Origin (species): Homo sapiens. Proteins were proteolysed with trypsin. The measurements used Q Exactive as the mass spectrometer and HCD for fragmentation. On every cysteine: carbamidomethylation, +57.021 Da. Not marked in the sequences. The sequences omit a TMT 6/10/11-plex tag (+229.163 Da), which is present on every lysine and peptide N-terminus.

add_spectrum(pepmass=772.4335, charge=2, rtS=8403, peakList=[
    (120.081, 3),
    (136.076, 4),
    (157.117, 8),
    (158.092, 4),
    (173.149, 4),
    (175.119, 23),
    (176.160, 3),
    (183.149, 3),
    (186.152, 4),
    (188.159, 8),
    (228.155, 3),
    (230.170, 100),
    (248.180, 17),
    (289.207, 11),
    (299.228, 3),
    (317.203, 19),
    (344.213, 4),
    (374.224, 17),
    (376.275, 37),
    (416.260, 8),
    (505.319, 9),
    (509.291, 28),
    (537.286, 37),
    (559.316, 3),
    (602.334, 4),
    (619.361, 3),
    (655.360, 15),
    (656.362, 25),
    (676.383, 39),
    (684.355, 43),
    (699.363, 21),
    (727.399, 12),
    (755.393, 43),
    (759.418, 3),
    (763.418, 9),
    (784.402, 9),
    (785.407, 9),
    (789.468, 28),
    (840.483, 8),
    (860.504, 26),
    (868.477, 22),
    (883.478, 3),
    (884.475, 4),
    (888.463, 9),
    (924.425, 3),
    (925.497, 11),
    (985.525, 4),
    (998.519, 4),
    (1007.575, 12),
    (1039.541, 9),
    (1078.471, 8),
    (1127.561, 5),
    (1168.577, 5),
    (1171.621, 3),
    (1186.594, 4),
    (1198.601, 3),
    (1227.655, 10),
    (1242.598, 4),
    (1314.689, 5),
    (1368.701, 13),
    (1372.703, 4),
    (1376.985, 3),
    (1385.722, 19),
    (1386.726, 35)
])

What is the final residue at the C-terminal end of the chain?
Lysine [K].

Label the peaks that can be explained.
{"120.081": "immonium F", "136.076": "immonium Y", "230.170": "tag ion", "289.207": "a1", "317.203": "b1", "374.224": "b2", "376.275": "y1", "505.319": "y2", "509.291": "a3", "537.286": "b3", "602.334": "y3-NH3", "619.361": "y3", "656.362": "a4", "676.383": "y4", "684.355": "b4", "727.399": "a5", "755.393": "b5", "763.418": "precursor-H2O++", "789.468": "y5", "840.483": "a6", "860.504": "y6", "868.477": "b6", "925.497": "b7", "1007.575": "y7", "1039.541": "b8", "1168.577": "b9", "1227.655": "y9"}

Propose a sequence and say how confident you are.
SGYFALGNEK (prob. 90%)

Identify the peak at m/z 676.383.
At m/z 676.383 the ion is y4, which denotes the last 4 residues (GNEK), charge 1+.

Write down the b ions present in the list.
b1, b2, b3, b4, b5, b6, b7, b8 and b9.

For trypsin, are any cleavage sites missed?
None present.